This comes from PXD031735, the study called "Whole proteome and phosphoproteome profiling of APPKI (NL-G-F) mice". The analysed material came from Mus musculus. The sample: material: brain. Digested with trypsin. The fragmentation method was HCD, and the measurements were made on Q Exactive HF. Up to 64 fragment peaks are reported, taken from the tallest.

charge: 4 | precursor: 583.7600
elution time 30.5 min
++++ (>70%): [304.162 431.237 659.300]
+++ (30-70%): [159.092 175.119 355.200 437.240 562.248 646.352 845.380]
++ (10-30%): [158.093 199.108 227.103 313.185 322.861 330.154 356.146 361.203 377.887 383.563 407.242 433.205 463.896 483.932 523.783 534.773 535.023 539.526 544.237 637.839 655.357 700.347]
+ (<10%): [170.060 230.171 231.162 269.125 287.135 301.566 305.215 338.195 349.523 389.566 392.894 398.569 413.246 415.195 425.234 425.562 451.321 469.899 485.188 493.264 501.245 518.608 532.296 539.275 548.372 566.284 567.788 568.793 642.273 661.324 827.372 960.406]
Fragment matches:
175.119 y1 +R
304.162 y2 +E
433.205 y3 +E
562.248 y4 +E
659.300 y5 +P
330.154 y5^2
845.380 y6 +W
960.406 y7 +D
231.162 b1^2 +[TMTpro]-R
158.093 y1-17
287.135 y2-17
415.195 y3-18
544.237 y4-18
642.273 y5-17
827.372 y6-18
199.108 PE-28 internal
227.103 PE internal
356.146 PEE internal
485.188 PEEE internal
159.092 imm W
305.215 cleaved tag
Hits:
1. [TMTpro]-RGHGS[Phospho]RGS[Phospho]LDWPEEER	firm, 99%
Modifications: a TMTpro tag on the N-terminus, phosphorylation on S5 and phosphorylation on S8
Monoisotopic mass: 2331.0119 Da
Mass error: -0.4 ppm
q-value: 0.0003
Observed mass: 2331.011 Da